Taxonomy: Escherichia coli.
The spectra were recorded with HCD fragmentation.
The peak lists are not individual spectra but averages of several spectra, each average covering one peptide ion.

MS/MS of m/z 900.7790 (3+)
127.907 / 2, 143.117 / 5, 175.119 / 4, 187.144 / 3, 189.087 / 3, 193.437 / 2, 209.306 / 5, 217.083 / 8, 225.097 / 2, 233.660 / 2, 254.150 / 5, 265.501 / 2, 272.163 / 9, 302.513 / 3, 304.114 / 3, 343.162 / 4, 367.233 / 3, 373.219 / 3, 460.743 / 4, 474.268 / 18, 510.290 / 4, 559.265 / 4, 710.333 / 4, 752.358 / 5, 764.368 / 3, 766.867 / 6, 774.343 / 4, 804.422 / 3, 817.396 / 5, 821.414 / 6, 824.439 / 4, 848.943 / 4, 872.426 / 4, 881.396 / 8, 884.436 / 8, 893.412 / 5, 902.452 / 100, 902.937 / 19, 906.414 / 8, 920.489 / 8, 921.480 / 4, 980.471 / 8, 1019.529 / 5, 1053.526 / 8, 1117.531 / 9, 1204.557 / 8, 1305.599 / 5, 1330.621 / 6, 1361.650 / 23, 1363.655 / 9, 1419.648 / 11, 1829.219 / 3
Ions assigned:
902.45	y16++
474.27	y4
1419.65	y12
272.16	int GIT
1117.53	y9
980.47	y8
1204.56	y10
881.40	y7
217.08	int DT
766.87	y13++
1305.60	y11
817.40	y14++
752.36	y6
254.15	int GIT-H2O
559.27	y9++
710.33	y12++
175.12	y1
373.22	y3
189.09	int TS
225.10	int SH
Peptide call: N[+0.9840]APEEKARGITINTSHVEYDTPTR [very strong]
PTMs: deamidation on N1
Formula: C114H182N34O42
Calculated monoisotopic mass: 2699.3151 Da
Stretches of unproven order: N1-R8, G9-I10, Y19-D20, P22-T23